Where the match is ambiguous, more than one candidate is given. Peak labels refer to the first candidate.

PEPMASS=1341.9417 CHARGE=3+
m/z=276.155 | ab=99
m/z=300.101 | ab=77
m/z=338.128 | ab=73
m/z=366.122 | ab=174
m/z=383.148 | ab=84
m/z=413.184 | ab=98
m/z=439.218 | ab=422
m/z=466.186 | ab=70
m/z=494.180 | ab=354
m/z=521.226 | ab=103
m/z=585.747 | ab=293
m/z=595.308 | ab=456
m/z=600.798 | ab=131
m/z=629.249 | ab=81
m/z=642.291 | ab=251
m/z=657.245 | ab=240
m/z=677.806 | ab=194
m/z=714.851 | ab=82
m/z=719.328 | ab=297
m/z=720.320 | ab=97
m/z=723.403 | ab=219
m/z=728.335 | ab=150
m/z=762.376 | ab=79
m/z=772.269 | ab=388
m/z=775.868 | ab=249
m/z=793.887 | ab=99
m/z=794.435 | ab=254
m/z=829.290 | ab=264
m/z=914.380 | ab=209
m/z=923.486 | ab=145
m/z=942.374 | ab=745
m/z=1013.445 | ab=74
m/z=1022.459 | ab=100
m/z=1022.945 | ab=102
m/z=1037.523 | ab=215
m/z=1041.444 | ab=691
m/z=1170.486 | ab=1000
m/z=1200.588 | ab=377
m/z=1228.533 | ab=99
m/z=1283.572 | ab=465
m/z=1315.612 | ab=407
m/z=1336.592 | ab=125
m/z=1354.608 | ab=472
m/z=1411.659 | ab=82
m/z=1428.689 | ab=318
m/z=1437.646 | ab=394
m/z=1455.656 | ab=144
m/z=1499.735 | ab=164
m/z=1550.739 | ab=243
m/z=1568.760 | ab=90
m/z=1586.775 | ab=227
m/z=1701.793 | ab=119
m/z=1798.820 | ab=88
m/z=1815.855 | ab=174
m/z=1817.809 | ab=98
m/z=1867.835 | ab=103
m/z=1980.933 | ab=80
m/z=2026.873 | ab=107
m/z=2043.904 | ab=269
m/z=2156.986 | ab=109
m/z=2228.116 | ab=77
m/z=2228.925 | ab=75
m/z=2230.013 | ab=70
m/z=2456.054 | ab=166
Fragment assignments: b9 at 1170.486, b7 at 942.374, b8 at 1041.444, b11 at 1354.608, b10 at 1283.572, y5 at 595.308, y3 at 439.218, y11 at 1315.612, b12-H2O at 1437.646, b5 at 772.269, y10 at 1200.588, b3 at 494.180, y12 at 1428.689, b12-H2O++ at 719.328, b9++ at 585.747, y17 at 2043.904, b6 at 829.290, y7 at 794.435, b10++ at 642.291, b13-H2O++ at 775.868, b13-H2O at 1550.739, b4 at 657.245, y14 at 1586.775, y6 at 723.403, y9 at 1037.523, a7 at 914.380, b11++ at 677.806, b2 at 366.122, y16 at 1815.855, y20 at 2456.054, y13 at 1499.735, b12++ at 728.335, y8 at 923.486, b12 at 1455.656, y10++ at 600.798, b11-H2O at 1336.592, y15 at 1701.793, y18 at 2156.986, y17-NH3 at 2026.873, b15 at 1867.835, b8++ at 521.226, y17++ at 1022.459, y2 at 276.155, y14++ at 793.887, y20++ at 1228.533, IC(+125.05)A internal at 413.184, y16-NH3 at 1798.820, y12-NH3 at 1411.659, y12++ at 714.851, a4 at 629.249, b16 at 1980.933, C(+125.05)A internal at 300.101, y17-H2O++ at 1013.445, a2 at 338.128, a3 at 466.186
Proposed peptide: C(+125.05)HQYDGLVELATIC(+125.05)ALC(+125.05)NDSALDYNEAKGVYEK
Est. probability: 0.99
PTMs: N-ethylmaleimide on C1, N-ethylmaleimide on C14 and N-ethylmaleimide on C17 | Elemental formula: C175H263N43O60S3 | Calculated mass: 4022.8013 Da | Cleavages seen: 28 of 32 | Observed mass: 4022.803 Da | Residues the ladder does not order: C1-H2, C14-A15, G29-V30, E32-K33

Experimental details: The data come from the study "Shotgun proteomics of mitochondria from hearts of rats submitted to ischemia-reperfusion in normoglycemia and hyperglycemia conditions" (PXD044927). Sample source (organism): Rattus norvegicus. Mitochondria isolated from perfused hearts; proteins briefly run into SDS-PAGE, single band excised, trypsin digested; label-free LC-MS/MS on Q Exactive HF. Digest: trypsin. These spectra were measured on Q Exactive HF.